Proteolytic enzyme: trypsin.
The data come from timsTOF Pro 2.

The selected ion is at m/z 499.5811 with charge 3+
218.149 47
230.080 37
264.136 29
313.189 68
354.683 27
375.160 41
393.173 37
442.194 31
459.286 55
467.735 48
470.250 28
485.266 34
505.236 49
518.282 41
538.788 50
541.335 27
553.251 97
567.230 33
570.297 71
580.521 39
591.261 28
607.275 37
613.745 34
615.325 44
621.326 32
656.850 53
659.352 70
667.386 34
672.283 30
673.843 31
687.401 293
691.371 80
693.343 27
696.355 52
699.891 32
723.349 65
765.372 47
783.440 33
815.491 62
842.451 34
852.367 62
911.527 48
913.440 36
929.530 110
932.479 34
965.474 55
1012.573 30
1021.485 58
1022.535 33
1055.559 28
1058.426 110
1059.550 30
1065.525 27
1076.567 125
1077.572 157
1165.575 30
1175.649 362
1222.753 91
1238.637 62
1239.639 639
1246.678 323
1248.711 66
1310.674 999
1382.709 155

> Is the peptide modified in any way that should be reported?
Yes. Modification list: oxidation on M5.

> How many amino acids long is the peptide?
13 residues in total.

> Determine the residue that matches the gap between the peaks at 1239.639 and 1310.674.
The difference is 71.035, which corresponds to alanine (A), residue mass 71.037.

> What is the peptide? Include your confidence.
DAAYM(+15.99)NKVELQAK
Posterior probability: 0.99

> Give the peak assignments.
1310.67,y11+
1239.64,y10+
1246.68,y11-CH4SO+
687.40,y6+
1077.57,y9+ 13C
1076.57,y9+
929.53,y8+
691.37,y12++
815.49,y7+
459.29,y4+
538.79,y9++
911.53,y8-H2O+
218.15,y2+
1012.57,y9-CH4SO+
1059.55,y9-NH3+